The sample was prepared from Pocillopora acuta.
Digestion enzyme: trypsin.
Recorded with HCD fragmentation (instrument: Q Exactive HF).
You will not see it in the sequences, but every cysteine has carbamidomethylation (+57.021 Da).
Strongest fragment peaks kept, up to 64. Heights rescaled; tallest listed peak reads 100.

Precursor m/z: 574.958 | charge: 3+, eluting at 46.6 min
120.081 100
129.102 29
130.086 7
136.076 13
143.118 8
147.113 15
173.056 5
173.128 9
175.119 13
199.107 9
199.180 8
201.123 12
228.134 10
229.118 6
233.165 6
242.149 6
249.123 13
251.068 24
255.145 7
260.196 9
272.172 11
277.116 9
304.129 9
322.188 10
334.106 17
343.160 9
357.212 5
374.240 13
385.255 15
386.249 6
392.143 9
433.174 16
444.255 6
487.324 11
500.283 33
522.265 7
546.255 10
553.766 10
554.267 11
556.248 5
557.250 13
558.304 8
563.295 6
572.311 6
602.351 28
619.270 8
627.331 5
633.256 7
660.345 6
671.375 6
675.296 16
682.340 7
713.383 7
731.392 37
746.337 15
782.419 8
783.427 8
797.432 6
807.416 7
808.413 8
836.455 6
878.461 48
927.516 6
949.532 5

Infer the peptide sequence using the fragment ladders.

Precursor: m/z 574.958; charge: 3+; neutral mass: 1721.852 Da.

y series, C-terminal end first, starting from the mass of water plus a proton (19.018):
y1 147.113: +128.095 = K
y2 260.196: +113.083 = L/I
y3 374.240: +114.044 = N
y4 487.324: +113.084 = L/I
y5 602.351: +115.027 = D
y6 731.392: +129.041 = E
y7 878.461: +147.069 = F
MH+ minus the last y ion: 844.40 = a stretch that the mass alone does not identify

Here is the b series, read from the N-terminus and starting from a proton (1.007):
b 334.106: +333.099 = maybe M(+15.99) + W; order not shown
b 433.174: +99.068 = V
b 546.255: +113.081 = L/I
b 675.296: +129.041 = E
b 746.337: +71.041 = A

From b 746.337, y 878.461 and the neutral mass: 99.07 = V

That gives <gap 333.099>VLEAVFEDLNLK; these steps do not settle the rest. L = Leu or Ile.

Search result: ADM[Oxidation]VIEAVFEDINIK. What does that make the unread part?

333.099: ADM[Oxidation], 333.099 by calculation
Total: 1721.855 Da calculated, 1721.852 Da from the precursor.

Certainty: 99%
Peak labels:
imm(F) 120.08
y1-H2O 129.10
y1-NH3 130.09
y1 147.11
int DI-CO 201.12
int IN 228.13
int DI 229.12
int FE-CO 249.12
y2 260.20
int FE 277.12
b3 334.11
int DIN 343.16
y3-NH3 357.21
y3 374.24
int FED 392.14
b4 433.17
y4 487.32
b5 546.26
y5 602.35
b6 675.30
b7-CH4SO 682.34
y6-H2O 713.38
y6 731.39
b7 746.34
y7 878.46